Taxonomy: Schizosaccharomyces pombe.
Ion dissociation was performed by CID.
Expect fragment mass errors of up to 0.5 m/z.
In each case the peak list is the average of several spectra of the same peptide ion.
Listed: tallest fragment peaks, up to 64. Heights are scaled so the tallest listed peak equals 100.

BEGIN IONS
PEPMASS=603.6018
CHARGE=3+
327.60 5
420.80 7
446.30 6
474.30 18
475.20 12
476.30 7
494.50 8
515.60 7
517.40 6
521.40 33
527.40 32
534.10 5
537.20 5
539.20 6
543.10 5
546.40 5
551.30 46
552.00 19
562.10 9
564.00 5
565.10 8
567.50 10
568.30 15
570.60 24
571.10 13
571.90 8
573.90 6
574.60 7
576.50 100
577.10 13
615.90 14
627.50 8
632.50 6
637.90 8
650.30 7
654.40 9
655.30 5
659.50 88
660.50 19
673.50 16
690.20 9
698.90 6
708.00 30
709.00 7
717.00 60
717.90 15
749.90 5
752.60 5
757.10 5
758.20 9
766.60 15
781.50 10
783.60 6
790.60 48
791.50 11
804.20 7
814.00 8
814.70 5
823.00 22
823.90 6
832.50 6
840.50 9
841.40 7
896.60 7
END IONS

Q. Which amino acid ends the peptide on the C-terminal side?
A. K, lysine.

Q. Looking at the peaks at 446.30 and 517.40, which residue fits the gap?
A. The difference is 71.10, which corresponds to alanine (A), residue mass 71.04.

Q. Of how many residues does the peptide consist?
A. Peptide length = 15 residues.

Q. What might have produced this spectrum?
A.
#1 QTFDSENM(ox)GEHAWLK [almost certain]

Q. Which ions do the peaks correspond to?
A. 420.80: y(7)++; 446.30: y(3); 494.50: y(8)++; 517.40: y(4); 527.40: y(13)+++; 551.30: y(9)++; 615.90: y(10)++; 654.40: y(5); 659.50: y(11)++; 673.50: b(12)-H2O++; 690.20: b(6)-H2O; 717.00: y(12)++; 781.50: y(13)-H2O++; 790.60: y(13)++; 823.00: b(14)-H2O++; 840.50: y(7)